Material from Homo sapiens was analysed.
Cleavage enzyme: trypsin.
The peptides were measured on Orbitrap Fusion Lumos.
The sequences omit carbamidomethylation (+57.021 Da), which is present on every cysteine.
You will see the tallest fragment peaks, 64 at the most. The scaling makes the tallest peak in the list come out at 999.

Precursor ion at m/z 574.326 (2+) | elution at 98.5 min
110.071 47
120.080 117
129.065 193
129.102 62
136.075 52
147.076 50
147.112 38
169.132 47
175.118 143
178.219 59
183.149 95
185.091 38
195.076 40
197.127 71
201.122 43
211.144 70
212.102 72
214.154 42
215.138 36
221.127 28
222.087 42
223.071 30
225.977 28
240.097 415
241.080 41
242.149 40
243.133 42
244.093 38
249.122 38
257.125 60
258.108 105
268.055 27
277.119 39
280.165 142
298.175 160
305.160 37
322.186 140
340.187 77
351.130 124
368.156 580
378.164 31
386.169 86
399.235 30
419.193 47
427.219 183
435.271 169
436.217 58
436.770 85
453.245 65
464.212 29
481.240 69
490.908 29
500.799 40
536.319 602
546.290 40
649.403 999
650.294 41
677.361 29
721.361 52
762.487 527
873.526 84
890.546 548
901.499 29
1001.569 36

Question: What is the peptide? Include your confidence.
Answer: EQQILTLFR [99%]

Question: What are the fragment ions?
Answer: 175.118 = y1, 322.186 = y2, 435.271 = y3, 536.319 = y4, 649.403 = y5, 762.487 = y6, 890.546 = y7, 258.108 = b2, 386.169 = b3, 305.160 = y2-NH3, 873.526 = y7-NH3, 436.770 = y7-H2O 2+, 1001.569 = y8-NH3, 500.799 = y8-H2O 2+, 240.097 = b2-H2O, 241.080 = b2-NH3, 368.156 = b3-H2O, 481.240 = b4-H2O, 197.127 = internal LT-H2O, 214.154 = internal QI-CO, 215.138 = internal LT, 242.149 = internal QI, 257.125 = internal QQ, 120.080 = imm(F)